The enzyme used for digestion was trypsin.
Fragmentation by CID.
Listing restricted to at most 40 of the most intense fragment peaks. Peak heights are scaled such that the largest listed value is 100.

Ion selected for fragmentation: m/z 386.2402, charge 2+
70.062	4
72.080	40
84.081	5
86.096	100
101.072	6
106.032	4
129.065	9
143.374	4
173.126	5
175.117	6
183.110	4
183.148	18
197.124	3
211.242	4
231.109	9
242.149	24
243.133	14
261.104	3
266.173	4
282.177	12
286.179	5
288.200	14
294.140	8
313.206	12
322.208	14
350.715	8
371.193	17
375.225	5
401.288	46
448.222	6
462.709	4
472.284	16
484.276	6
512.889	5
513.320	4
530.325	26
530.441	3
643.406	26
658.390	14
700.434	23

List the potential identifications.
1. AGLELIR, probability 0.99

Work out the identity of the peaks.
  175.117 y1
  288.200 y2
  401.288 y3
  530.325 y4
  643.406 y5
  322.208 y5 2+
  700.434 y6
  350.715 y6 2+
  129.065 b2
  242.149 b3
  371.193 b4
  484.276 b5
  313.206 y5-H2O 2+
  101.072 a2
  243.133 internal LE
  86.096 imm. L/I

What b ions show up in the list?
b2, b3, b4 and b5.

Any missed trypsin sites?
Missed cleavages: none.